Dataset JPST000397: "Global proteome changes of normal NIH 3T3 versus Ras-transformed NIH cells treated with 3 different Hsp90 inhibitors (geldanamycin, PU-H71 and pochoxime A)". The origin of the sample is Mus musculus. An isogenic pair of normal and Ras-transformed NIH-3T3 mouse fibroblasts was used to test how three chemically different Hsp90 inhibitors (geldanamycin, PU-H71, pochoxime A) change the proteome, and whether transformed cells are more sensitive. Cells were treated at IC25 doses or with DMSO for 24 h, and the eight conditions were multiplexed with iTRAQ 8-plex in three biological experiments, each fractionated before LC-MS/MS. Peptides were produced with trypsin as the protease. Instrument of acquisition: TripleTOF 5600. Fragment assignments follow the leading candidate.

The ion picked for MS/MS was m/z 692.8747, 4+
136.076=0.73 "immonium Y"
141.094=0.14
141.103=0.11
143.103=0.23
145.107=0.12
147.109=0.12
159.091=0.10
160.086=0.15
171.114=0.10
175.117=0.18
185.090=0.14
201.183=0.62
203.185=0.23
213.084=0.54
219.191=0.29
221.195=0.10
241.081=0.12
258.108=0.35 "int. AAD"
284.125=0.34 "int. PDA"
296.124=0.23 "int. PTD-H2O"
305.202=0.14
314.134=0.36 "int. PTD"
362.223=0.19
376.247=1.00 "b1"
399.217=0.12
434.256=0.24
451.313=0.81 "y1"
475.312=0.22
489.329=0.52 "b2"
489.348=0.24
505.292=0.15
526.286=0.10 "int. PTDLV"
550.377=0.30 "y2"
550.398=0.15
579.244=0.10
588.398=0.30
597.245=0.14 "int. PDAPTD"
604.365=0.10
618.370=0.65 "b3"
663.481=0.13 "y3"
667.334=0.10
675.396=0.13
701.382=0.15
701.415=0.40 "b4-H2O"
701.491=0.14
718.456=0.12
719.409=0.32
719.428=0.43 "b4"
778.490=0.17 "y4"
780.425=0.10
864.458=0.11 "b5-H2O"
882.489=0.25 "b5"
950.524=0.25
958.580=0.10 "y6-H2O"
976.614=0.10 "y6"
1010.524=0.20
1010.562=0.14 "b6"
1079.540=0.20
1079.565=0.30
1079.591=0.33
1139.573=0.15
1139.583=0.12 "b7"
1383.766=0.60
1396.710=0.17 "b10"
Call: [iTRAQ8plex]-AIETYQEAADLPDAPTDLVK[iTRAQ8plex]
Probability: 0.99
Also possible: none in contention
Theoretical neutral mass: 2767.4741 Da
Mass error: -1.6 ppm
Intensity explained: 48%
Backbone bonds with an ion: 13 of 19
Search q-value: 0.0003
Protein match: Aspartyl/asparaginyl beta-hydroxylase (Asph, Q8BSY0)
Residues: 384-403
Residues the ladder does not order: A8-D10, L11-A14, P15-T16